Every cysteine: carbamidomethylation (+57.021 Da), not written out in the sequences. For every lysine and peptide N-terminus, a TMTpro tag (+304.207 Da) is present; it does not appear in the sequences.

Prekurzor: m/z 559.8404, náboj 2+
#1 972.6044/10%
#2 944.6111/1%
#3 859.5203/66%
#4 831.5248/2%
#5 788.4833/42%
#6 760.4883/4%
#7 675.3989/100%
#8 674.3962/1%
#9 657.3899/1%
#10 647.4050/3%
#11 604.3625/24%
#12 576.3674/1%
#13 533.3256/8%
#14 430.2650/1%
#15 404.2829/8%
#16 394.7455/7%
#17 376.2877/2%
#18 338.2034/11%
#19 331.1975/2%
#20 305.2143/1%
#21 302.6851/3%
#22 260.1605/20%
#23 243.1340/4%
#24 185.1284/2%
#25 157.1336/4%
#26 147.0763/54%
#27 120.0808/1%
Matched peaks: 147.0763 y1; 157.1336 int(AI-CO); 185.1284 int(AI); 243.1340 y2-NH3; 260.1605 y2; 305.2143 intact tag; 331.1975 y3; 376.2877 a1; 404.2829 b1; 533.3256 b2; 576.3674 a3; 604.3625 b3; 647.4050 a4; 657.3899 b4-H2O; 675.3989 b4; 760.4883 a5; 788.4833 b5; 831.5248 a6; 859.5203 b6; 944.6111 a7; 972.6044 b7
Candidate: VEAAIALQ
Confidence in the match: firm
Modifications: only the fixed ones
Molecular formula: C44[13C]7H88N10[15N]2O15
Calculated mass: 1117.6668 Da
Precursor error: -0.5 ppm
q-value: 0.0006

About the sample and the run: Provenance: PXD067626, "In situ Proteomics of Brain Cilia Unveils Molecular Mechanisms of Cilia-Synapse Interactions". The specimen is from Mus musculus. Sample details: extract: streptavidin-enriched biotinylated proteins; fraction: fraction 4. Protease: trypsin. The data were collected using HCD fragmentation.